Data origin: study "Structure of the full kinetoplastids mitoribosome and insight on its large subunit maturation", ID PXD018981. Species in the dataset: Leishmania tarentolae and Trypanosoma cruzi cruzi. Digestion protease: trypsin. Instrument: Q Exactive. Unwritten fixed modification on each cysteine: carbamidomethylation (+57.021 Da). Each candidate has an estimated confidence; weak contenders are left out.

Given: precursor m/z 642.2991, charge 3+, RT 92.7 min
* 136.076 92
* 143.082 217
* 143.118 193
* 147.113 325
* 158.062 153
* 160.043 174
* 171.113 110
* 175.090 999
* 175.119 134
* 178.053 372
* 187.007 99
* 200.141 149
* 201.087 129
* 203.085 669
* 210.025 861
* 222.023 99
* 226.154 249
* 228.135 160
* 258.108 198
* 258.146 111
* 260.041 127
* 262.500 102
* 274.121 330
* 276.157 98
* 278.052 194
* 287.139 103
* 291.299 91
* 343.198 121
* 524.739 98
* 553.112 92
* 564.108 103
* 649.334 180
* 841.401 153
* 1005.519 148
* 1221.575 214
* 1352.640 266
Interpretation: MAAEGIMSEDQLNKMEK
Probability: 99%
Could also be: none
Modifications: none
Molecular formula: C78H133N21O29S3
Matched intensity: 57%
Bond coverage: 8 of 16
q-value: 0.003
Protein: pyruvate dehydrogenase (acetyl-transferring) (LtaPh_1813400, A0A640KF87)
Protein positions: 315-331
Taxon: Leishmania tarentolae
Precursor neutral mass: 1923.875 Da
Annotated peaks: {"147.113": "y1", "276.157": "y2", "649.334": "y5", "1005.519": "y8", "1221.575": "y10", "1352.640": "y11", "203.085": "b2", "274.121": "b3", "258.146": "y2-H2O", "175.090": "a2", "143.082": "internal AA", "143.118": "internal GI-CO", "171.113": "internal GI", "200.141": "internal LN-CO", "201.087": "internal AE", "228.135": "internal LN", "258.108": "internal AEG"}